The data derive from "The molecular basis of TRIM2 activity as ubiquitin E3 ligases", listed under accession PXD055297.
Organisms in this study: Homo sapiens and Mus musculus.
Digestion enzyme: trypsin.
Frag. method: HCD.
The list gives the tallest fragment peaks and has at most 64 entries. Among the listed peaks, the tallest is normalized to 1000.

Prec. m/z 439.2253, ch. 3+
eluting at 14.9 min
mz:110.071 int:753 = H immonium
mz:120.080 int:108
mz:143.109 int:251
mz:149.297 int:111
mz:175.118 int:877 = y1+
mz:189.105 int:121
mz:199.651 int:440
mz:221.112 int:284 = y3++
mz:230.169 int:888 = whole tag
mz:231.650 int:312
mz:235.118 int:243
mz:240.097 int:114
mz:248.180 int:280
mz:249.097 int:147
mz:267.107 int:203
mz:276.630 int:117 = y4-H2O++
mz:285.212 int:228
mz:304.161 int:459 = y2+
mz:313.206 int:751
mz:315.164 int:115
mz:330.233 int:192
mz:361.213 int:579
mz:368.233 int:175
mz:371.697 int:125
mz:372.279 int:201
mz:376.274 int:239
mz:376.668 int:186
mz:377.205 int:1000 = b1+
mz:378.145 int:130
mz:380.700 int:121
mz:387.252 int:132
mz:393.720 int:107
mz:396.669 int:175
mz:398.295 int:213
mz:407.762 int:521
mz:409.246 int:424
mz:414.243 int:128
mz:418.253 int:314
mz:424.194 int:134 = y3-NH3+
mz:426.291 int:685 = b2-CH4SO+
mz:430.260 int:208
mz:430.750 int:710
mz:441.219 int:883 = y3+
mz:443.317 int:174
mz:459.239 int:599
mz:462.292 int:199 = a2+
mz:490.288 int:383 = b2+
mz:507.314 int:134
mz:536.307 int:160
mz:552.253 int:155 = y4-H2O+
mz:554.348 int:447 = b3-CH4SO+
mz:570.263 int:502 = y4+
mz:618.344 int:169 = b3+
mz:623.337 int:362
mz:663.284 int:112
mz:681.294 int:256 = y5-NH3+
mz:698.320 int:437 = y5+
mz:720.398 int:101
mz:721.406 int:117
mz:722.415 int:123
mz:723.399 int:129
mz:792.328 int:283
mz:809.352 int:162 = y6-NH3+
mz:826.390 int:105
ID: [+229.1629]-M[+15.9949]IQQEHER
How sure: 99%
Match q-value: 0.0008
Neutral mass: 1314.654 Da